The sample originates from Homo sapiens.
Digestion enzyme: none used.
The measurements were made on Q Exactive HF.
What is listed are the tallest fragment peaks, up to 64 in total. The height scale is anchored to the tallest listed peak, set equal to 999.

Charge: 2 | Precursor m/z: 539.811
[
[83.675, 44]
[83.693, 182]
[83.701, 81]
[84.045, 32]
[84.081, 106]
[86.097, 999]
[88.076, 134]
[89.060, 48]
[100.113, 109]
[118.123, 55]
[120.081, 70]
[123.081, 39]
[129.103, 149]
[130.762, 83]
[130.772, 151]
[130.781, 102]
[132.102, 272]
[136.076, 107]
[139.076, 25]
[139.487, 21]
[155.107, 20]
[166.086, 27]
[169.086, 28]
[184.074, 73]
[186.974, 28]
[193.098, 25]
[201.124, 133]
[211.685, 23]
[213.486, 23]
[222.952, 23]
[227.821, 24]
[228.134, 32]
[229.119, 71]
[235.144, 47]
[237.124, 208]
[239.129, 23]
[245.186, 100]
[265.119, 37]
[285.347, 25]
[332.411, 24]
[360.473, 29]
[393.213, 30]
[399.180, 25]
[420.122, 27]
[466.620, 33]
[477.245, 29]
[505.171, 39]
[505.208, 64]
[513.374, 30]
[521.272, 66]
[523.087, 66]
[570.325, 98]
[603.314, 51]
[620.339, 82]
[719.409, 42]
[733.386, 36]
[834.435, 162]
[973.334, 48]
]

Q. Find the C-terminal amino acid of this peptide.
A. The residue is leucine or isoleucine (L/I).

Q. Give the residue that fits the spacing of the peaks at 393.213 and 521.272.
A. gap=128.059; residue=glutamine (Q); residue mass=128.059

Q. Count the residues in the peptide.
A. It contains 9 residues.

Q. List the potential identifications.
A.
1) TYKQVVDLI 0.99

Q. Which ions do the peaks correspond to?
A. 84.045 = imm Q-NH3, 84.081 = imm K-NH3, 86.097 = imm L/I, 132.102 = y1, 136.076 = imm Y, 201.124 = int. DL-CO, 228.134 = int. QV, 229.119 = int. DL, 237.124 = a2, 245.186 = y2, 265.119 = b2, 393.213 = b3, 521.272 = b4, 603.314 = b5-NH3, 620.339 = b5, 719.409 = b6, 834.435 = b7

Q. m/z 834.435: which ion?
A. The signal at m/z 834.435 is annotated b7: the first 7 residues (TYKQVVD), charge 1+.

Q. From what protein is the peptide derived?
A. Cytohesin-interacting protein (CYTIP, O60759), residues 143 to 151.